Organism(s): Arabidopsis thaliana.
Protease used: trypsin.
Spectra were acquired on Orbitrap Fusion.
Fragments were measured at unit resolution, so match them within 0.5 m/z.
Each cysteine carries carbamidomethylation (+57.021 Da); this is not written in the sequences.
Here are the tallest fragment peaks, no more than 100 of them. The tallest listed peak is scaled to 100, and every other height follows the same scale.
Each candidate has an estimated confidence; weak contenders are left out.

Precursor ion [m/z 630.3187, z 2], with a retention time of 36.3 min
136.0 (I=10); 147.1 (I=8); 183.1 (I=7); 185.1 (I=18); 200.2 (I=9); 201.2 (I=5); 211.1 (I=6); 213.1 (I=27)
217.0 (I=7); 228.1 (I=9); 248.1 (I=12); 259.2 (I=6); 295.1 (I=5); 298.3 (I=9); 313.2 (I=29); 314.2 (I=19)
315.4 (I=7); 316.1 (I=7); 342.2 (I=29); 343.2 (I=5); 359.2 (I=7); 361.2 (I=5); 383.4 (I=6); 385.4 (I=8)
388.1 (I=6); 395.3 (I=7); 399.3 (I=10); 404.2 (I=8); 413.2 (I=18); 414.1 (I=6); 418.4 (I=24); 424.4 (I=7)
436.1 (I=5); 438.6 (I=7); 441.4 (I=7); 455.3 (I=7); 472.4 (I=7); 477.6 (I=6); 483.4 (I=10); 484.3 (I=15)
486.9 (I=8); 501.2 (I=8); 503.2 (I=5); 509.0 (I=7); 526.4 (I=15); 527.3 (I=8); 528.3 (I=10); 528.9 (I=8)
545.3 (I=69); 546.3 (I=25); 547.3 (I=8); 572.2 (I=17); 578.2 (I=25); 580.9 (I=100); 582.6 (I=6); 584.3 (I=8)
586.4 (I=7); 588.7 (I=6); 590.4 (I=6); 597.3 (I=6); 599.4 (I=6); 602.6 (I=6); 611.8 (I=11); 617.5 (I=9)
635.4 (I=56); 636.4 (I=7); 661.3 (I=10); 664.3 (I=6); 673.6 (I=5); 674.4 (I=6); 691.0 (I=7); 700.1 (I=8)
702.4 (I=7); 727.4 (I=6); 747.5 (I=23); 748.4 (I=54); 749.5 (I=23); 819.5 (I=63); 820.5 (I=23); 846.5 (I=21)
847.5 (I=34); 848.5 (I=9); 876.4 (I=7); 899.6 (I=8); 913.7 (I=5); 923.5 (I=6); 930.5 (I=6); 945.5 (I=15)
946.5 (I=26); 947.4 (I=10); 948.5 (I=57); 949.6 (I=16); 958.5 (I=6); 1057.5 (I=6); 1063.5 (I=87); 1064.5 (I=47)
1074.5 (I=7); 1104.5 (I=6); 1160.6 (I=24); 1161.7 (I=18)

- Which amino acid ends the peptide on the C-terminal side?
  K, lysine.

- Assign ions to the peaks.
  580.9 is y11(2+), 1063.5 is y10, 819.5 is y8, 948.5 is y9, 635.4 is y6, 748.4 is y7, 1064.5 is y10 isotope, 418.4 is y4, 1160.6 is y11, 820.5 is y8 isotope, 749.5 is y7 isotope, 1161.7 is y11 isotope, 413.2 is a4, 949.6 is y9 isotope, 484.3 is a5, 248.1 is y2, 147.1 is y1, 636.4 is y6 isotope, 664.3 is b7-H2O, 930.5 is y9-H2O, 361.2 is y3

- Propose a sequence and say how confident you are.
  VPDEALGCGLTK
Confidence: very high
Alternative assignments: none

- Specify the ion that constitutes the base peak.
  The peak at m/z 580.9 is y11(2+): the last 11 residues (PDEALGCGLTK), charge 2+.

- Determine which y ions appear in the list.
  y1, y2, y3, y4, y6, y7, y8, y9, y10 and y11.